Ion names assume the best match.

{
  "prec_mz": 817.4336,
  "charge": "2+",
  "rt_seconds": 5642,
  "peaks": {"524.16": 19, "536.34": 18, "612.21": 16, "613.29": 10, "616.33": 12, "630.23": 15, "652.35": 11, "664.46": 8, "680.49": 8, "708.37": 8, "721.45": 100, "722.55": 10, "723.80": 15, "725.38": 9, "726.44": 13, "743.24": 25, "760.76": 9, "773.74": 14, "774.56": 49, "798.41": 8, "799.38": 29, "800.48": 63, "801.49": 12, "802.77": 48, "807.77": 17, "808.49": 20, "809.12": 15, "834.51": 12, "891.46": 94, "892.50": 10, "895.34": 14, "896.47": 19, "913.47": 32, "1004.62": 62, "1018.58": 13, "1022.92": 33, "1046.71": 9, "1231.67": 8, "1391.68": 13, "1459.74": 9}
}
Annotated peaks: y4 at 536.34, y5 +Q at 664.46, y6 +G at 721.45, y7 +I at 834.51, y8 +G at 891.46, y9 +I at 1004.62, y11 +NI at 1231.67, y11^2+ at 616.33, b6 at 630.23, b7 +I at 743.24, b8 +G at 800.48, b9 +I at 913.47, b14 at 1459.74, b6-H2O at 612.21, b7-H2O at 725.38, b9-NH3 at 896.47, precursor-H2O^2+ at 808.49, y6 isotope at 722.55, b8 isotope at 801.49, y8 isotope at 892.50
Call: SEGENIIGIGQFTIR
Conf.: near certain, 99%
Modifications: none
Calculated mass: 1632.8471 Da
Explained intensity: 61%
Bond coverage: 8 of 14
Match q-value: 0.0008
Protein match: Ribosomal lysine N-methyltransferase 2 (RKM2, Q03942)
Organism: Saccharomyces cerevisiae

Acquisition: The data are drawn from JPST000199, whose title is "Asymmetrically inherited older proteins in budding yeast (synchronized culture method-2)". The sample derives from Saccharomyces cerevisiae. Protein cleavage by trypsin. Acquired on LTQ Orbitrap. The fragment scans are low resolution (about ±0.5 m/z).